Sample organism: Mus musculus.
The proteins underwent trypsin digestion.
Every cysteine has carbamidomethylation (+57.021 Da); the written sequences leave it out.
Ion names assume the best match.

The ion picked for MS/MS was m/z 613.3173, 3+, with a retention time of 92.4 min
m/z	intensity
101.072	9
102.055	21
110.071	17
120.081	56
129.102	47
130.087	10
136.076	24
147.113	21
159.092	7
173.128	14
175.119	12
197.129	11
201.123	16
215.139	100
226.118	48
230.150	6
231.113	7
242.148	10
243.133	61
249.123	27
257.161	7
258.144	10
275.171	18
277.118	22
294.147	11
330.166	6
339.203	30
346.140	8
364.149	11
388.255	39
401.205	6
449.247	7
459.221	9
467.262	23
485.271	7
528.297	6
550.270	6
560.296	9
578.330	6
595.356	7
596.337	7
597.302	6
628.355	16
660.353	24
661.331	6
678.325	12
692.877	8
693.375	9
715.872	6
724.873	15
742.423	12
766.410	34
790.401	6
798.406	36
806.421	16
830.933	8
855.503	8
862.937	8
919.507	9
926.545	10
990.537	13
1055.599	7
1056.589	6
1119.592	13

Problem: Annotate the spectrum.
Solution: 147.113 -> y(1), 294.147 -> y(2), 550.270 -> y(4), 678.325 -> y(5), 806.421 -> y(6), 919.507 -> y(7), 990.537 -> y(8), 1119.592 -> y(9), 560.296 -> y(9)(2+), 660.353 -> y(11)(2+), 724.873 -> y(12)(2+), 798.406 -> y(13)(2+), 862.937 -> y(14)(2+), 243.133 -> b(2), 129.102 -> y(1)-18, 130.087 -> y(1)-17, 230.150 -> y(2)-64, 277.118 -> y(2)-17, 742.423 -> y(6)-64, 855.503 -> y(7)-64, 926.545 -> y(8)-64, 528.297 -> y(9)-64(2+), 628.355 -> y(11)-64(2+), 692.877 -> y(12)-64(2+), 715.872 -> y(12)-18(2+), 766.410 -> y(13)-64(2+), 830.933 -> y(14)-64(2+), 215.139 -> a(2), 173.128 -> internal SL-28, 201.123 -> internal SL, 257.161 -> internal KQ, 330.166 -> internal ESL, 346.140 -> internal FES-18, 364.149 -> internal FES, 401.205 -> internal SLEA, 101.072 -> imm(Q), 102.055 -> imm(E), 120.081 -> imm(F), 693.375 -> y(12)-64(2+) iso1

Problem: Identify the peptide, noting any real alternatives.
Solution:
1. LEFESLEALKQQQM(ox)K, 99%

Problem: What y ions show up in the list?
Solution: y1, y2, y4, y5, y6, y7, y8, y9, y11, y12, y13 and y14.